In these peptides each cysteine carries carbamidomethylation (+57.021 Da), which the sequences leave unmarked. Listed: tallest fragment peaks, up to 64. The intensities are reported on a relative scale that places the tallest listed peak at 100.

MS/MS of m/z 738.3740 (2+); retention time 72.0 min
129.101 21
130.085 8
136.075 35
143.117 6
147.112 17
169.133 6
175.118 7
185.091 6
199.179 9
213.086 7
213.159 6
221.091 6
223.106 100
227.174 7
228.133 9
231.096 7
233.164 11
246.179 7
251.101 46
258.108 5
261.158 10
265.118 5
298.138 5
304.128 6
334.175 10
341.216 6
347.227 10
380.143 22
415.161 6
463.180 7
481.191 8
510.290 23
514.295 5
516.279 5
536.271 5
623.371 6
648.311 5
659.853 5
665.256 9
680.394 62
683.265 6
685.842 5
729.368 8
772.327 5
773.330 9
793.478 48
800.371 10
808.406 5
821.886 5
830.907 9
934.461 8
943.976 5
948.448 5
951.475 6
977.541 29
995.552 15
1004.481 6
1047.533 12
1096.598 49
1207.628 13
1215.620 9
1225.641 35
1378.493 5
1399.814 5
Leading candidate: SYETW[Oxidation]IGIYTVK
Assignment confidence: fairly high, 90%
Formula: C70H102N14O21
Monoisotopic mass: 1474.7344 Da
Mass error: -0.6 ppm
Matched intensity: 73%
Protein's organism: Homo sapiens
Neutral mass: 1474.733 Da
Order taken from the database: S1-Y2
Ions assigned:
y(1)-H2O 129.10
y(1)-NH3 130.09
Y immonium 136.08
y(1) 147.11
int. ET-H2O 213.09
a(2) 223.11
int. ET 231.10
y(2) 246.18
b(2) 251.10
int. YT 265.12
int. TW[Oxidation] 304.13
int. GIY 334.18
y(3) 347.23
b(3) 380.14
b(4)-H2O 463.18
b(4) 481.19
y(4) 510.29
y(5) 623.37
b(5)-H2O 665.26
y(6) 680.39
b(5) 683.27
p-H2O++ 729.37
y(7) 793.48
b(8)-H2O 948.45
y(8)-H2O 977.54
y(8) 995.55
y(9) 1096.60
y(10)-H2O 1207.63
y(10) 1225.64

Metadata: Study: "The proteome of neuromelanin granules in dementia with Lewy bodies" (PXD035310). Sample species: Homo sapiens. Proteolysis: trypsin. Fragmentation was carried out by HCD, with Orbitrap Fusion Lumos as the instrument.